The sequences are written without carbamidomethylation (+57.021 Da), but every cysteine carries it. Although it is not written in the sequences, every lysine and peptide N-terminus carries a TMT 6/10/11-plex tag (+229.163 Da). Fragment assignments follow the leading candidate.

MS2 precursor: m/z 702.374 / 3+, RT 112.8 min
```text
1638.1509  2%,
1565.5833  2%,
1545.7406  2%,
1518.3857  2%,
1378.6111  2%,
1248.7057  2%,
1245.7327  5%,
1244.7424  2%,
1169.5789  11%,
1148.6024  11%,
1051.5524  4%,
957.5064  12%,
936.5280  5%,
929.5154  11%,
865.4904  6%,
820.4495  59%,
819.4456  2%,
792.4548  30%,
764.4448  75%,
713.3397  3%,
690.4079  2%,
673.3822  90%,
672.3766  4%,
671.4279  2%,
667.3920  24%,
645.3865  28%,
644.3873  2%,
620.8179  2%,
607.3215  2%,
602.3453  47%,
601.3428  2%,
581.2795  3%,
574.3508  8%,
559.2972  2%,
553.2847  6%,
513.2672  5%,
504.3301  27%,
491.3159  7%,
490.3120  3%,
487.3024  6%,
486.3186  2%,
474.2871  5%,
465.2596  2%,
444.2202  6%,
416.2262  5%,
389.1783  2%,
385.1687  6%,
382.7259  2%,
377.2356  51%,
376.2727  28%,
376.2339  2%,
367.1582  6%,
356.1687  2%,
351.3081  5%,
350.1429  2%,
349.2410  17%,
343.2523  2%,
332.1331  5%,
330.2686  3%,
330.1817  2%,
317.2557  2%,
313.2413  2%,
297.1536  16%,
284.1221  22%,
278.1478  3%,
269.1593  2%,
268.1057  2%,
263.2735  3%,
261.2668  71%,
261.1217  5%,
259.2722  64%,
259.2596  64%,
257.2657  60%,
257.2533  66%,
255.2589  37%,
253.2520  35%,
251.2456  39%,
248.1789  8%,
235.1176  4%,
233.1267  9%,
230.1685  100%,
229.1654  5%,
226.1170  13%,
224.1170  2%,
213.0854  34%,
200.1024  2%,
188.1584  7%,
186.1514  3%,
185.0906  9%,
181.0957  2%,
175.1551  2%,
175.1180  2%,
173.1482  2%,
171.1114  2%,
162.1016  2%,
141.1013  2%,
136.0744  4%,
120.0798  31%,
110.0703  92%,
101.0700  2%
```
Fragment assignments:
376.27: y1 +K
504.33: y2 +Q
667.39: y3 +Y
764.44: y4 +P
382.73: y4^2
865.49: y5 +T
936.53: y6 +A
1051.55: y7 +D
1148.60: y8 +P
377.24: b1 +F
474.29: b2 +P
602.35: b3 +Q
673.38: b4 +A
820.45: b5 +F
957.51: b6 +H
1169.58: b8 +PD
620.82: b9^2 +A
486.32: y2-H2O
487.30: y2-NH3
349.24: a1
574.35: a3
645.39: a4
792.45: a5
929.52: a6
185.09: PD-CO internal
200.10: QA internal
213.09: PD internal
226.12: PQ internal
233.13: PY-CO internal
235.12: HP internal
261.12: PY internal
284.12: PDA internal
297.15: PQA internal
350.14: HPD internal
356.17: AFH internal
385.17: PDAT internal
389.18: PYQ internal
444.22: PQAF internal
581.28: PQAFH internal
101.07: immonium Q
110.07: immonium H
120.08: immonium F
136.07: immonium Y
230.17: intact tag
Call: FPQAFHPDATPYQK - 99%
Modifications: only the fixed ones
Monoisotopic mass: 2104.1148 Da
Explained intensity: 62%
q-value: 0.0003
Observed mass: 2104.100 Da

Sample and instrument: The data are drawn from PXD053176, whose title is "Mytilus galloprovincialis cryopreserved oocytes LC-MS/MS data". The sample is from Mytilus galloprovincialis. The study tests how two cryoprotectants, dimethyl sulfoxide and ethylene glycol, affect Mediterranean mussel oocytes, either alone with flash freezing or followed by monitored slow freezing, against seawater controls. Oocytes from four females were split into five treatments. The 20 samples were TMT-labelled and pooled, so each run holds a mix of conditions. The sample: material: oocytes; multiplexed conditions: seawater control, DMSO 1.5 M, ethylene glycol 1.5 M, each cryoprotectant with flash freezing or monitored slow freezing; fraction: 7. The proteins were cleaved with trypsin. For these measurements the instrument was LTQ Orbitrap Elite.